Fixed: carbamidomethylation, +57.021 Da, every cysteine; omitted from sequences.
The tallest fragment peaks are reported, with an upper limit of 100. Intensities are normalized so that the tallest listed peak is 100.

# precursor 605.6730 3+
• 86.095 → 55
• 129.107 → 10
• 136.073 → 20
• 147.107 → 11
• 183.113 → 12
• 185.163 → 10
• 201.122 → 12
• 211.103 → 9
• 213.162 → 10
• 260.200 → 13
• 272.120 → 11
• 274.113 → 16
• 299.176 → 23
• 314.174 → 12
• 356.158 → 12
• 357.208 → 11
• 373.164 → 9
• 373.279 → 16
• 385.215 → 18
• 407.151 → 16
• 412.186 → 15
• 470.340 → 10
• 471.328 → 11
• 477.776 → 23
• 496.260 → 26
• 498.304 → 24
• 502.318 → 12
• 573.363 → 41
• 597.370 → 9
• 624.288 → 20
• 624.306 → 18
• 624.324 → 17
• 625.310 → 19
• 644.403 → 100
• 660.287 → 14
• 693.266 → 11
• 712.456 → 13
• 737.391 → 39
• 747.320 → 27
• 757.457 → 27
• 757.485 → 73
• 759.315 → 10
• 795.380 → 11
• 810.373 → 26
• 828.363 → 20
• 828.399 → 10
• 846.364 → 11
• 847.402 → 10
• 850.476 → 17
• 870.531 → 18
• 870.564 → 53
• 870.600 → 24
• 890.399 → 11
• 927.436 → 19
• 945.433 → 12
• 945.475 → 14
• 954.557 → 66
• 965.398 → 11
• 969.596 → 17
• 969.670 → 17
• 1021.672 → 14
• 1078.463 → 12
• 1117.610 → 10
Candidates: {"EVGDGTTSVVIIAAELLK": 0.99}
Elemental formula: C80H139N19O28
Mass error: -3.6 ppm
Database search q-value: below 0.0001
Organism: Homo sapiens
Order not fixed by the main ion series: E1-T7, L17-K18
Ions assigned: 260.20 y2, 373.28 y3, 502.32 y4, 573.36 y5, 644.40 y6, 757.49 y7, 870.56 y8, 660.29 b7, 747.32 b8, 828.36 b9-H2O, 927.44 b10-H2O, 201.12 a2, 314.17 int. AEL, 86.10 Imm-L/I

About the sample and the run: The sample under study is from Homo sapiens. Digestion enzyme: trypsin. Measured on TripleTOF 5600.